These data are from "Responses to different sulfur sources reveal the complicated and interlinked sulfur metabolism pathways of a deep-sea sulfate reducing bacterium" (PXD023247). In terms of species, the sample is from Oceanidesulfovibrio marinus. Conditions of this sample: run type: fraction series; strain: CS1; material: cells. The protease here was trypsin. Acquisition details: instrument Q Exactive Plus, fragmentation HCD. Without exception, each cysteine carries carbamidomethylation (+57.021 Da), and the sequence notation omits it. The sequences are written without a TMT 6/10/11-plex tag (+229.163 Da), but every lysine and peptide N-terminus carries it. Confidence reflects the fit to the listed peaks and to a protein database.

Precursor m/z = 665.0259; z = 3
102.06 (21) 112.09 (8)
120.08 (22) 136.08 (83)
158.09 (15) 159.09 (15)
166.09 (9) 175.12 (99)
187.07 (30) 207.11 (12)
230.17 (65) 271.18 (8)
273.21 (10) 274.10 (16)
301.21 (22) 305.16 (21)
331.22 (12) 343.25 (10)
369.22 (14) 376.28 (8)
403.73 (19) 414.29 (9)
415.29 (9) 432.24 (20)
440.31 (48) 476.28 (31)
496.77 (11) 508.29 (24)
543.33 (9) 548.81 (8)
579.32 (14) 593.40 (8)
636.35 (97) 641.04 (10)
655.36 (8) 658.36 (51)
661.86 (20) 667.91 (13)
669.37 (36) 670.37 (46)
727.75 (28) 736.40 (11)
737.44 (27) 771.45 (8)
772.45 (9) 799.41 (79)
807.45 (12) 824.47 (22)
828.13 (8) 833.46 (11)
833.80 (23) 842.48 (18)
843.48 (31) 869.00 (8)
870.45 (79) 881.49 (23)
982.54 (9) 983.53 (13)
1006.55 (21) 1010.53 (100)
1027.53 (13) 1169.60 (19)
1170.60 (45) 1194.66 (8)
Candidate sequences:
1. PLPEASGEIAYGAGYLR, secure, 99%
PTMs: only the fixed ones
Molecular formula: C88[13C]4H142N21[15N]O27
Calculated monoisotopic mass: 1992.0519 Da
Error: +2.0 ppm
Intensity explained: 56%
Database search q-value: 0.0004
Protein match: NAD-dependent succinate-semialdehyde dehydrogenase (E8L03_12725, A0ABX6NGP5)
Species: Oceanidesulfovibrio marinus
Measured neutral mass: 1992.056 Da
Peak assignments: {"y1": 175.12, "y4": 508.29, "y5": 579.32, "y6": 636.35, "y7": 799.41, "y8": 870.45, "y9": 983.53, "y11": 1169.60, "b2": 440.31, "b5": 737.44, "b6": 824.47, "b7": 881.49, "b8": 1010.53, "b10": 1194.66, "y1-17": 158.09, "y2-17": 271.18, "a8": 982.54, "internal GE": 187.07, "internal SGE": 274.10, "E immonium": 102.06, "R-17 immonium": 112.09, "Y immonium": 136.08, "intact tag": 230.17}